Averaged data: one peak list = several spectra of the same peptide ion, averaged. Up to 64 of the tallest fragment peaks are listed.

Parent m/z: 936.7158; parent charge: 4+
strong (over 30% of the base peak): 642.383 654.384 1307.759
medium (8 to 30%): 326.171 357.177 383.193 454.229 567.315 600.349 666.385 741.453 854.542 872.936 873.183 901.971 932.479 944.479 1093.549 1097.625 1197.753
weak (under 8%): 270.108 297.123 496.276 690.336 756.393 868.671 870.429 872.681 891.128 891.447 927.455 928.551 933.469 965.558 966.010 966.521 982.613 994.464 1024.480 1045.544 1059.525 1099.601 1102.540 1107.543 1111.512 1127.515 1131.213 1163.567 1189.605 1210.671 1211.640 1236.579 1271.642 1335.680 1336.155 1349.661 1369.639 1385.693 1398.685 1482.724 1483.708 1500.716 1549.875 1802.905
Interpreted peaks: y6 (690.336); y8 +NK (932.479); y9 +I (1045.544); y16 (1802.905); y16(2+) (901.971); y17(2+) +K (966.010); y22(2+) (1271.642); y23(2+) +E (1336.155); y23(3+) (891.128); y24(2+) +V (1385.693); y29(3+) (1131.213); y30(3+) +P (1163.567); b29(3+) (1111.512); y20-H2O(2+) (1107.543); y8+i (933.469); y17(2+)+i (966.521)
Suggested sequence: LAAPSEYNQVEYFSN[Deamidated]VKPDLFADVINKFMAHGK
Conf.: 0.75
Also possible: LAAPSEYN[Deamidated]QVEYFSNVKPDLFADVINKFMAHGK (confidence 0.15)
The doubt is over which residue is modified.
Source protein: Cytochrome bo(3) ubiquinol oxidase subunit 2 (cyoA, P0ABJ1) | Location: 254-286

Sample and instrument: The biological source of the sample is Escherichia coli. Ion dissociation was performed by HCD.